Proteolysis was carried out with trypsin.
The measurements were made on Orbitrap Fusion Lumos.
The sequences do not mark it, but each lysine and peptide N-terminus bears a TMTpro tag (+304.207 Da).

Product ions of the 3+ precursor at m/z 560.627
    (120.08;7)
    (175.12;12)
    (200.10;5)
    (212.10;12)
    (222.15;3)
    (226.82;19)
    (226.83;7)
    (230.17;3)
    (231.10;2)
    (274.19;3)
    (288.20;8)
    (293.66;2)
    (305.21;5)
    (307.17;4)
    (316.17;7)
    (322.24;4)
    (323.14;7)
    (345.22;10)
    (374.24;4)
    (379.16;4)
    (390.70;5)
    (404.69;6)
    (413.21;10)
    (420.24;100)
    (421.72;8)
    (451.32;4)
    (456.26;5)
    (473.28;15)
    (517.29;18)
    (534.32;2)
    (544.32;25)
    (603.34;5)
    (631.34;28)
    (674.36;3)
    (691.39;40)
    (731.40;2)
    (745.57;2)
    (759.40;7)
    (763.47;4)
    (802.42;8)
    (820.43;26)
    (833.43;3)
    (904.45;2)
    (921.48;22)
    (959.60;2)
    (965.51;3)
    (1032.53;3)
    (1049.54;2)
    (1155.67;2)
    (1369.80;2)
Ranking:
1. DPNQTEFAQAVR [99%]
Mods: only the fixed ones | Calculated mass: 1678.8599 Da | Matched intensity: 74% | Bond coverage: 11 of 11 | Residues the ladder does not order: none
Interpreted peaks: 175.12 y1, 274.19 y2, 345.22 y3, 473.28 y4, 544.32 y5, 691.39 y6, 820.43 y7, 921.48 y8, 1049.54 y9, 420.24 b1, 517.29 b2, 631.34 b3, 759.40 b4, 456.26 y4-NH3, 674.36 y6-NH3, 802.42 y7-H2O, 904.45 y8-NH3, 603.34 a3, 731.40 a4, 200.10 int. AQ, 212.10 int. PN, 231.10 int. TE, 120.08 imm F, 305.21 cleaved tag